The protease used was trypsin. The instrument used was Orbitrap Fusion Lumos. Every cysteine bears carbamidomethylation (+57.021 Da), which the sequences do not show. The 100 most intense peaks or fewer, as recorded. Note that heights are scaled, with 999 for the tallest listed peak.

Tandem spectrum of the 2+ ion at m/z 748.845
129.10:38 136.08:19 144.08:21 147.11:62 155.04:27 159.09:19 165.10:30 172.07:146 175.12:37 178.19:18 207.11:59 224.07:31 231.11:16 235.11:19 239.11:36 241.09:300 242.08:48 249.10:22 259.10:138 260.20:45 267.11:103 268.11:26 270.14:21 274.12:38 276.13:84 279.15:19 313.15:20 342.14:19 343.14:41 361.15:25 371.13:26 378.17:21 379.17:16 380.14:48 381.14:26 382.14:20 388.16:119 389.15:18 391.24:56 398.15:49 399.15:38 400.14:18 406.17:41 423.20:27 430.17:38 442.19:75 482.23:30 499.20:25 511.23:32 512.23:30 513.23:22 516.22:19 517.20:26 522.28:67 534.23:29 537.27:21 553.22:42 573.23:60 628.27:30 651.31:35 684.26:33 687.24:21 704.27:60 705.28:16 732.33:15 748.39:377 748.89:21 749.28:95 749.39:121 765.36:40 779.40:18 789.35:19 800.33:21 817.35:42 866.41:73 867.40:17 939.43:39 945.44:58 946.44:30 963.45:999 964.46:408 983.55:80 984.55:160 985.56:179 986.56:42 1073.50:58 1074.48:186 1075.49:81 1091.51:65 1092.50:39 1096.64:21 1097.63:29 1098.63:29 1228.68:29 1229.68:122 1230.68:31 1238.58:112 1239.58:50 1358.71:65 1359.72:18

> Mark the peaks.
y1-H2O = 129.10 | a2 = 144.08 | y1 = 147.11 | b2-NH3 = 155.04 | b2 = 172.07 | SF-CO internal = 207.11 | a3 = 231.11 | SF internal = 235.11 | b3-H2O = 241.09 | b3-NH3 = 242.08 | b3 = 259.10 | y2 = 260.20 | FQ internal = 276.13 | PTN internal = 313.15 | b4-H2O = 388.16 | b4-NH3 = 389.15 | y3 = 391.24 | b4 = 406.17 | PTNE internal = 442.19 | y8^2 = 482.23 | b5-H2O = 516.22 | b5-NH3 = 517.20 | y4 = 522.28 | b5 = 534.23 | y9-H2O^2 = 537.27 | PTNEM internal = 573.23 | y5 = 651.31 | PTNEMM internal = 704.27 | PTNEMM internal+i = 705.28 | b7 = 732.33 | y6 = 765.36 | y7 = 866.41 | y8-H2O = 945.44 | y8-H2O+i = 946.44 | y8 = 963.45 | y8+i = 964.46 | y9-H2O = 1073.50 | y9-NH3 = 1074.48 | y9-NH3+i = 1075.49 | y9 = 1091.51 | y10 = 1238.58 | y10+i = 1239.58

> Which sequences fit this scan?
NGSFQPTNEMMLK
Posterior probability: 0.99
Likely co-fragmented peptide: HEMLPASLIQAQR [z=2] - y1 = 175.12 | b2 = 267.11 | b3 = 398.15 | b4 = 511.23 | y9 = 983.55 | y10 = 1096.64